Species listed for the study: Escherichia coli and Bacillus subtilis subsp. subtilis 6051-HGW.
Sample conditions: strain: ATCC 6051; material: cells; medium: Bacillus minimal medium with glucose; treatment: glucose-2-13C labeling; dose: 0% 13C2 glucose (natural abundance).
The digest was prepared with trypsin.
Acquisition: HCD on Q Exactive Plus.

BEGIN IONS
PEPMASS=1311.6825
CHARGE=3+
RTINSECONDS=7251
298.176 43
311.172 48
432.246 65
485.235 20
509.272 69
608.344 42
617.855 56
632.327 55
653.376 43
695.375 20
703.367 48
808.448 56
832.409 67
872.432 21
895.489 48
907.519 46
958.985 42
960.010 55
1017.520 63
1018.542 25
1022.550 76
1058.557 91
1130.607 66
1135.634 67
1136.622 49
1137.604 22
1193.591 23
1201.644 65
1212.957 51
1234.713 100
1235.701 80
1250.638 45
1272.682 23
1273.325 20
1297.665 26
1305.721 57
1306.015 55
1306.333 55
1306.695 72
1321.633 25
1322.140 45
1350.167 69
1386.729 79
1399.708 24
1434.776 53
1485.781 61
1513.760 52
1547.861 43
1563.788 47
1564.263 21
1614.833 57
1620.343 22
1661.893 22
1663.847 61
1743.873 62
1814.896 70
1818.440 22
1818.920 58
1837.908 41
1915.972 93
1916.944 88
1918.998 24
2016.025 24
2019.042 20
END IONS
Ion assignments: y4 = 432.246 | y6 +AE = 632.327 | y7 +A = 703.367 | y8 +E = 832.409 | y9 +K(cam) = 1017.520 | y10 +L = 1130.607 | y11 +A = 1201.644 | y12 +A = 1272.682 | y13 +N = 1386.729 | y14 +V = 1485.781 | y15 +E = 1614.833 | y16 +E = 1743.873 | y16^2 = 872.432 | y17 +A = 1814.896 | y18 +T = 1915.972 | y22^2 = 1193.591 | y25^2 +AEL = 1350.167 | y26^2 +V = 1399.708 | y28^2 +DL = 1513.760 | y34^2 = 1818.440 | b3 +VPT = 298.176 | b5 +PN = 509.272 | b6 +V = 608.344 | b7 +S = 695.375 | b8 +L = 808.448 | b9 +V = 907.519 | b10 +D = 1022.550 | b11 +L = 1135.634 | b12 +V = 1234.713 | b13 +A = 1305.721 | b14 +E = 1434.776 | b15 +L = 1547.861 | b16 +N = 1661.893 | b18 +QE = 1918.998 | parent-NH3^3 = 1306.015 | internal PNV = 311.172 | internal ELNQ = 485.235
Best match: VPTPNVSLVDLVAELNQEVTAEEVNAALK(cam)EAAEGDLK
How sure: 0.80
Lower-ranked matches: PVTPNVSLVDLVAELNQEVTAEEVNAALK(cam)EAAEGDLK (confidence 0.10)